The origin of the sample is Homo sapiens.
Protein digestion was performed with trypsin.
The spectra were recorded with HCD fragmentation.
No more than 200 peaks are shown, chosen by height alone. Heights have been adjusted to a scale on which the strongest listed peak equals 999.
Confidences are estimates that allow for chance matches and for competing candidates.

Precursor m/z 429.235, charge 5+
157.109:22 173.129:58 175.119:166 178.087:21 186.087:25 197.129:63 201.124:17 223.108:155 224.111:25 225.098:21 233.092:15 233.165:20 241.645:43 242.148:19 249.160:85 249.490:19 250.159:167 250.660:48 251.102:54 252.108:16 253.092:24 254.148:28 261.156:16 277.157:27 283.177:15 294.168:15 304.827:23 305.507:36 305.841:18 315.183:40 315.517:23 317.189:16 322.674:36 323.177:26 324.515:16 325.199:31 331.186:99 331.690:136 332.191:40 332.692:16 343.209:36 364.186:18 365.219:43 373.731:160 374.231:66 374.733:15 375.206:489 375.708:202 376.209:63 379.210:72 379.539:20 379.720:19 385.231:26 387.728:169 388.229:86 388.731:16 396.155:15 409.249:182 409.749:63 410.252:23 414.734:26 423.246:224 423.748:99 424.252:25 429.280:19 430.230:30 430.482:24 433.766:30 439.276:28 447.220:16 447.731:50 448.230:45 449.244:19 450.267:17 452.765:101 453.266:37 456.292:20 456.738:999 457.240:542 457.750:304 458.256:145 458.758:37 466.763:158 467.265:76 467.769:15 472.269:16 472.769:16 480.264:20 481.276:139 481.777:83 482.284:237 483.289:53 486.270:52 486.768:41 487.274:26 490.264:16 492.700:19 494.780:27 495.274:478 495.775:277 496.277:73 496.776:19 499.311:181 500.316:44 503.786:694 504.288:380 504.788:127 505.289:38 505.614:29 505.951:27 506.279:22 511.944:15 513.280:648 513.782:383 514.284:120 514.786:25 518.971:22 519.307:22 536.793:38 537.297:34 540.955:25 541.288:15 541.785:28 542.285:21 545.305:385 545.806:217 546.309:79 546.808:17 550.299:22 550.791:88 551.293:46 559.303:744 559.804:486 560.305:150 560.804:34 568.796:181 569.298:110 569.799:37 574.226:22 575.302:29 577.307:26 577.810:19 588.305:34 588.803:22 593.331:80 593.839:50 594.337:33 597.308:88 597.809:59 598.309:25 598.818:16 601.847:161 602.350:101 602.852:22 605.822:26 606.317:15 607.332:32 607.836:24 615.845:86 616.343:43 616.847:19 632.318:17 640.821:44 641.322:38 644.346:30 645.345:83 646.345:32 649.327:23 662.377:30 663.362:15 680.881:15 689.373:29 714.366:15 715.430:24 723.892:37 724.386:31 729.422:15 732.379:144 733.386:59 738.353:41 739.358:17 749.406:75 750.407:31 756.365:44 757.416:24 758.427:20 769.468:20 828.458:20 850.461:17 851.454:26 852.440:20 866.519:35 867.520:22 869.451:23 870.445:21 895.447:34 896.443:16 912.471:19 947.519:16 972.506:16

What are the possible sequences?
1. RHRGPGLASGQLYSYPARR (0.99)

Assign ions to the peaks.
y1 (175.119), y4 (499.311), y4²⁺ (250.159), y5 (662.377), y5²⁺ (331.690), y6 (749.406), y6²⁺ (375.206), y7 (912.471), y7²⁺ (456.738), y7³⁺ (304.827), y8²⁺ (513.280), y9²⁺ (577.307), y10²⁺ (605.822), b2 (294.168), b3 (450.267), b4²⁺ (254.148), b6²⁺ (331.186), b7²⁺ (387.728), b8²⁺ (423.246), b9²⁺ (466.763), b10²⁺ (495.274), b11²⁺ (559.303), b12²⁺ (615.845), y1-H2O (157.109), y3-NH3 (385.231), y4-NH3 (482.284), y4-NH3²⁺ (241.645), y5-NH3 (645.345), y6-NH3 (732.379), y7-NH3 (895.447), y7-H2O²⁺ (447.731), y9-NH3²⁺ (568.796), y10-NH3²⁺ (597.308), y11-NH3²⁺ (640.821), b4-NH3 (490.264), b6-NH3²⁺ (322.674), b7-NH3 (757.416), b8-NH3 (828.458), b8-NH3²⁺ (414.734), b10-NH3 (972.506), b10-H2O²⁺ (486.270), b11-H2O²⁺ (550.299), b11-NH3²⁺ (550.791), b12-NH3²⁺ (607.332), int GQ (186.087), int YS-CO (223.108), int YS-H2O (233.092), int LY-CO (249.160), int YS (251.102), int LY (277.157), int PAR (325.199), int LYS (364.186), int YS-CO 13C (224.111), y4-NH3²⁺ 13C (242.148), y4²⁺ 13C (250.660), int YS 13C (252.108), b6-NH3²⁺ 13C (323.177), y5²⁺ 13C (332.191), y5²⁺ 13C2 (332.692), y6²⁺ 13C (375.708), y6²⁺ 13C2 (376.209), b7²⁺ 13C (388.229), b7²⁺ 13C2 (388.731), b8²⁺ 13C (423.748), b8²⁺ 13C2 (424.252), y7-H2O²⁺ 13C (448.230), y7²⁺ 13C (457.240), b9²⁺ 13C (467.265), b9²⁺ 13C2 (467.769), y4-NH3 13C (483.289), b10-H2O²⁺ 13C (486.768), b10-H2O²⁺ 13C2 (487.274), b10²⁺ 13C (495.775), b10²⁺ 13C2 (496.277), b10²⁺ 13C3 (496.776), y4 13C (500.316), y8²⁺ 13C (513.782), y8²⁺ 13C2 (514.284), y8²⁺ 13C3 (514.786), b11-NH3²⁺ 13C (551.293), b11²⁺ 13C (559.804), b11²⁺ 13C2 (560.305), b11²⁺ 13C3 (560.804), y9-NH3²⁺ 13C (569.298), y9-NH3²⁺ 13C2 (569.799), y9²⁺ 13C (577.810), y10-NH3²⁺ 13C (597.809), y10-NH3²⁺ 13C2 (598.309), b12-NH3²⁺ 13C (607.836), b12²⁺ 13C (616.343), b12²⁺ 13C2 (616.847), y11-NH3²⁺ 13C (641.322), y5-NH3 13C (646.345), y6-NH3 13C (733.386), y6 13C (750.407), b7-NH3 13C (758.427), y7-NH3 13C (896.443)

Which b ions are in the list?
b2, b3, b4, b6, b7, b8, b9, b10, b11 and b12.